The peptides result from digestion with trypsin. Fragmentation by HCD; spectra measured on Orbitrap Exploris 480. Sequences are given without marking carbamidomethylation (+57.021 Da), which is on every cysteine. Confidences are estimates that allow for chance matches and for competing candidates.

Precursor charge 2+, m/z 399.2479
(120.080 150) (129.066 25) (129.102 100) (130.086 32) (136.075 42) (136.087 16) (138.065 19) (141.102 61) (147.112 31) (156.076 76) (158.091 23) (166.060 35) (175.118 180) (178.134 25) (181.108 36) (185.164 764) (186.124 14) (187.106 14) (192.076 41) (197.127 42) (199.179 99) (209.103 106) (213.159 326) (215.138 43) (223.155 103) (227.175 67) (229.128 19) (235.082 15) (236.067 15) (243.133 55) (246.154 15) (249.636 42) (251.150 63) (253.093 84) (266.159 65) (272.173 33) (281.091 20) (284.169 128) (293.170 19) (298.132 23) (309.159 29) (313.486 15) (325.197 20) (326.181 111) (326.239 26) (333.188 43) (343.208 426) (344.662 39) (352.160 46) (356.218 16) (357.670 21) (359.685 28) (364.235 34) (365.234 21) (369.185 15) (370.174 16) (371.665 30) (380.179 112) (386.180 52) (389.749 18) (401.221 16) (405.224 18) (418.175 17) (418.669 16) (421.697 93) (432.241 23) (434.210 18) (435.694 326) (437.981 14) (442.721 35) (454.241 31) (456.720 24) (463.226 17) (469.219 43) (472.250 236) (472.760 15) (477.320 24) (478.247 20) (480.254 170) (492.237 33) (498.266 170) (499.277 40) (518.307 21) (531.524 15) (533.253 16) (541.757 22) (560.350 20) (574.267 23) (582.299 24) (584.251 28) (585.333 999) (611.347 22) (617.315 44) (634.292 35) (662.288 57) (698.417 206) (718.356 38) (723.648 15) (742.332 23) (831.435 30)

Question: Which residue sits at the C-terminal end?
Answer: R, that is, arginine.

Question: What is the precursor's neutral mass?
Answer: 796.481 Da, the result of (m/z minus 1.00728) times 2.

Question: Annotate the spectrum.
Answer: y1 +R = 175.12, y2 +A = 246.15, y3 +P = 343.21, y4 +E = 472.25, y5 +L = 585.33, y5^2 = 293.17, y6 +L = 698.42, b2 +VL = 213.16, b3 +L = 326.24, y1-NH3 = 158.09, y2-NH3 = 229.13, y3-H2O = 325.20, y3-NH3 = 326.18, y4-H2O = 454.24, a2 = 185.16, internal LL-CO = 199.18, internal LE-CO = 215.14, internal LL = 227.18, internal LE = 243.13, internal LLE = 356.22

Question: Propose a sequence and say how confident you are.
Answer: {"VLLEPAR": "firm, 99%"}

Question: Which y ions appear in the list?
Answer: y1, y2, y3, y4, y5 and y6.

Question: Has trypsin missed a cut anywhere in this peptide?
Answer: No.

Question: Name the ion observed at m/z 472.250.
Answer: m/z 472.250 is labelled y4, which refers to the last 4 residues (EPAR), charge 1+.